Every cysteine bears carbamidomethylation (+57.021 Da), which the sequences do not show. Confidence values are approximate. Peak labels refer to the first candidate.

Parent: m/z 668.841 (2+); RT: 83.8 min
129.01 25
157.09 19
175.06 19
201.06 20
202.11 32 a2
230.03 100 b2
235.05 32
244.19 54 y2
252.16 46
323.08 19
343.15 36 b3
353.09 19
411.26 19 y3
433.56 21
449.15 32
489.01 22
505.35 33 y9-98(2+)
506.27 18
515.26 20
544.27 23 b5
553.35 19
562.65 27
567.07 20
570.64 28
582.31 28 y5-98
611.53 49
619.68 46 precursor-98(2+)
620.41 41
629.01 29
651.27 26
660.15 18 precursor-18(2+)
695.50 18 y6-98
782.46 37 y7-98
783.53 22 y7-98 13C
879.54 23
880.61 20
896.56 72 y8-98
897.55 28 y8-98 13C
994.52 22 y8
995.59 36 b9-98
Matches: {"NDINSILRS[+79.9663]PK": "99%"}
Modifications: phosphorylation on S9; Intensity explained: 51%; Bonds covered: 5 of 10; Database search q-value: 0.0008; Protein match: Nuclear rim protein 1 (NUR1, Q12066); Position in protein: 466-476; Residues the ladder does not order: N1-D2, N4-S5, I6-R8, P10-K11

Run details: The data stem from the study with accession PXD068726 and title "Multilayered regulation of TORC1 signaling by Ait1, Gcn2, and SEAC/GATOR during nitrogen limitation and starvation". The sample derives from Saccharomyces cerevisiae. Protease: trypsin. Instrument used: Orbitrap Fusion Lumos. Fragments were measured at unit resolution, so match them within 0.5 m/z.